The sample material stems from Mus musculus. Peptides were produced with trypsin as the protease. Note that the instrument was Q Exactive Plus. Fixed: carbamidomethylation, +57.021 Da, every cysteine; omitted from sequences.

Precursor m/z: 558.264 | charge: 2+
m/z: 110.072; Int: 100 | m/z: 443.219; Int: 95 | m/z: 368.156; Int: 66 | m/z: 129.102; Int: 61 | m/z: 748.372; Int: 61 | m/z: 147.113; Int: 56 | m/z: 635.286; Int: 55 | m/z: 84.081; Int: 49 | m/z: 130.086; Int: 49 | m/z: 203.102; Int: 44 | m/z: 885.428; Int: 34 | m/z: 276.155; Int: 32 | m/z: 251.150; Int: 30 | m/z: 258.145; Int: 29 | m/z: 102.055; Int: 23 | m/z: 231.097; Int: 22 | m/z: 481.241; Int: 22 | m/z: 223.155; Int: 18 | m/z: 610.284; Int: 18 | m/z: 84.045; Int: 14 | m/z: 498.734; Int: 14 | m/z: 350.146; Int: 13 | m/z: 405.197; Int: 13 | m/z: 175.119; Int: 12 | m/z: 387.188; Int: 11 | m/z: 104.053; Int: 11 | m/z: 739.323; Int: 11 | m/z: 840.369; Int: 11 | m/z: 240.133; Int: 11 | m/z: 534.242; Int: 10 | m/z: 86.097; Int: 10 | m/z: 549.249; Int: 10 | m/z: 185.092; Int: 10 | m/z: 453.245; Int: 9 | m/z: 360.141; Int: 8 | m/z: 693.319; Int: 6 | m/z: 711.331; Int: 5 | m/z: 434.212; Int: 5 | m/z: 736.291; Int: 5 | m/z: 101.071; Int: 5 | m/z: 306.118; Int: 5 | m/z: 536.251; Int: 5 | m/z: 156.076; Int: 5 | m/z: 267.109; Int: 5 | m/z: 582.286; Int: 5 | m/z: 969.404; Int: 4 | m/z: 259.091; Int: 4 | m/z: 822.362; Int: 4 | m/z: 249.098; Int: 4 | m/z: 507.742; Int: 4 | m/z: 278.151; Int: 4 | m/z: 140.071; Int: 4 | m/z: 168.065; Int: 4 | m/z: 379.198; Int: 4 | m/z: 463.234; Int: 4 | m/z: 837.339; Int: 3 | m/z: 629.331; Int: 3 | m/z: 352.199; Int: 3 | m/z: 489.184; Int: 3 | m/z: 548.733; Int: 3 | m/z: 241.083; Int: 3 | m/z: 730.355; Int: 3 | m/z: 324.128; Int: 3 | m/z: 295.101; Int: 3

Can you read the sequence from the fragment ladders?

The precursor ion at m/z 558.264 carries charge 2+, so its neutral mass is 1114.513 Da.

We read the y series from the C-terminus, starting from water plus a proton (19.018):
y1 147.113: +128.095 = K
y2 276.155: +129.042 = E
y3 405.197: +129.042 = E
y4 534.242: +129.045 = E
y5 635.286: +101.044 = T
y6 748.372: +113.086 = L/I
y7 885.428: +137.056 = H
MH+ - last y ion: 230.09 = a gap that could be E + T, or M + V

The b series is read from the N-terminus and starts from a proton (1.007):
b2 231.097: +230.090 = a gap that could be E + T, or M + V
b3 368.156: +137.059 = H
b4 481.241: +113.085 = L/I
b5 582.286: +101.045 = T
b6 711.331: +129.045 = E
b7 840.369: +129.038 = E
b8 969.404: +129.035 = E
Delta mass, final b ion to full peptide (MH+ minus water): 128.11 = K

Putting the steps together: (230.090 Da)HLTEEEK. This is not a full sequence. Read L as L or I.

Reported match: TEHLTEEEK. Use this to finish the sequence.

TE weighs 230.090, for the gap of 230.090.
Its calculated mass is 1114.514 Da, and the precursor gives 1114.513.

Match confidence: 99%
Peak assignments: y1 at 147.11; y2 at 276.16; y3 at 405.20; y4 at 534.24; y5 at 635.29; y6 at 748.37; y7 at 885.43; y7^2+ at 443.22; y8^2+ at 507.74; b2 at 231.10; b3 at 368.16; b4 at 481.24; b5 at 582.29; b6 at 711.33; b7 at 840.37; b8 at 969.40; y1-H2O at 129.10; y1-NH3 at 130.09; y2-H2O at 258.15; y3-H2O at 387.19; y6-H2O at 730.36; y7-H2O^2+ at 434.21; y8-H2O^2+ at 498.73; b3-H2O at 350.15; b4-H2O at 463.23; b6-H2O at 693.32; b7-H2O at 822.36; a2 at 203.10; a4 at 453.25; int(HL-CO) at 223.16; int(EE-H2O) at 241.08; int(EH-H2O) at 249.10; int(HL) at 251.15; int(EE) at 259.09; int(EH) at 267.11; int(HLT) at 352.20; int(TEE) at 360.14; int(TEEE) at 489.18; imm E-H2O at 84.05; imm K-NH3 at 84.08; imm L/I at 86.10; imm E at 102.06; imm H at 110.07